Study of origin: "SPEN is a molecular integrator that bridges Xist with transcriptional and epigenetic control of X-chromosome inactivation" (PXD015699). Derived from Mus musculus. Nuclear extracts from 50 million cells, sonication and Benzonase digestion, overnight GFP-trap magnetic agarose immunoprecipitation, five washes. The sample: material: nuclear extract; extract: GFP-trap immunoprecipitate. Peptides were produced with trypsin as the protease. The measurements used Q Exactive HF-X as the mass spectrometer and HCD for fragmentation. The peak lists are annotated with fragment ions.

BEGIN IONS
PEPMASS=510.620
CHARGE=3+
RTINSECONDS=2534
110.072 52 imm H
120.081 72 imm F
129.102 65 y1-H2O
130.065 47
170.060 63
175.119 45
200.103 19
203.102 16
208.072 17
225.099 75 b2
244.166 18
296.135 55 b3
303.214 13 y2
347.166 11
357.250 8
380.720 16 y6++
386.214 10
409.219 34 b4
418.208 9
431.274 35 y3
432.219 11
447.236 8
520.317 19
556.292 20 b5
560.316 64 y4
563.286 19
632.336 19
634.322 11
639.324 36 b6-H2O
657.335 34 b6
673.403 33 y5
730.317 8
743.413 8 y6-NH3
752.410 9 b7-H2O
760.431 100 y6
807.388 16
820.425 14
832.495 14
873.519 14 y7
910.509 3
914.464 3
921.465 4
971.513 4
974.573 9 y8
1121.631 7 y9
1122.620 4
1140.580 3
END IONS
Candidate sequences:
#1 SHAIFTISIEQRK [99%]
Monoisotopic mass: 1528.8362 Da
Intensity explained: 64%
Cleavages seen: 10 of 12
Taxon: Mus musculus